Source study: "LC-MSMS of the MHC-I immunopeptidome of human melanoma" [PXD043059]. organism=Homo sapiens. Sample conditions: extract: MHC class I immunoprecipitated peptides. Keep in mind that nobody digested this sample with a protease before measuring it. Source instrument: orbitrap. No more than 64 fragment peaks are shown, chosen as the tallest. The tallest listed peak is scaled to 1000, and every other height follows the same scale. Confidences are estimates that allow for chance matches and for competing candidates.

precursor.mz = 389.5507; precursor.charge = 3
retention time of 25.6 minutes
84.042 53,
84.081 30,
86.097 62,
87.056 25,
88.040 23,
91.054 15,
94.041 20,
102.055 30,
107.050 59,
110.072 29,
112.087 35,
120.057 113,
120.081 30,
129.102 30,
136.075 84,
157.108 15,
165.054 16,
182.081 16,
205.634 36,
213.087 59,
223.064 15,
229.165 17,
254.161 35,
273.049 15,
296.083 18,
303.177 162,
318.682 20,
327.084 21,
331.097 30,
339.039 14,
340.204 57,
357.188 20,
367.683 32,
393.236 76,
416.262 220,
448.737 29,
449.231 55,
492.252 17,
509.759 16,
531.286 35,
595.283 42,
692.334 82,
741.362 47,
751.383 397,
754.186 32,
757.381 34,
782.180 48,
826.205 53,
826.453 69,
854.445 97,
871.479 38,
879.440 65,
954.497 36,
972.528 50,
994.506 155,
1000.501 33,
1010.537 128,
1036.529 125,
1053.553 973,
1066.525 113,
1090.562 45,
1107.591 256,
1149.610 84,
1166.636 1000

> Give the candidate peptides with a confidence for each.
RPRPEDQRL
Match confidence: 99%
Other candidates: n/a

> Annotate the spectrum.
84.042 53 ?,
84.081 30 ?,
86.097 62 imm(L/I),
87.056 25 ?,
88.040 23 imm(D),
91.054 15 ?,
94.041 20 ?,
102.055 30 imm(E),
107.050 59 ?,
110.072 29 ?,
112.087 35 imm(R-NH3),
120.057 113 ?,
120.081 30 ?,
129.102 30 ?,
136.075 84 ?,
157.108 15 ?,
165.054 16 ?,
182.081 16 ?,
205.634 36 b3 2+,
213.087 59 ?,
223.064 15 ?,
229.165 17 ?,
254.161 35 b2,
273.049 15 ?,
296.083 18 ?,
303.177 162 ?,
318.682 20 b5 2+,
327.084 21 ?,
331.097 30 ?,
339.039 14 ?,
340.204 57 ?,
357.188 20 ?,
367.683 32 b6-NH3 2+,
393.236 76 b3-NH3,
416.262 220 y3,
448.737 29 y7-NH3 2+,
449.231 55 ?,
492.252 17 ?,
509.759 16 b8-NH3 2+,
531.286 35 y4,
595.283 42 PRPED internal,
692.334 82 ?,
741.362 47 ?,
751.383 397 b6,
754.186 32 ?,
757.381 34 y6,
782.180 48 ?,
826.205 53 ?,
826.453 69 ?,
854.445 97 ?,
871.479 38 ?,
879.440 65 b7,
954.497 36 ?,
972.528 50 ?,
994.506 155 ?,
1000.501 33 ?,
1010.537 128 y8,
1036.529 125 ?,
1053.553 973 ?,
1066.525 113 ?,
1090.562 45 ?,
1107.591 256 ?,
1149.610 84 ?,
1166.636 1000 parent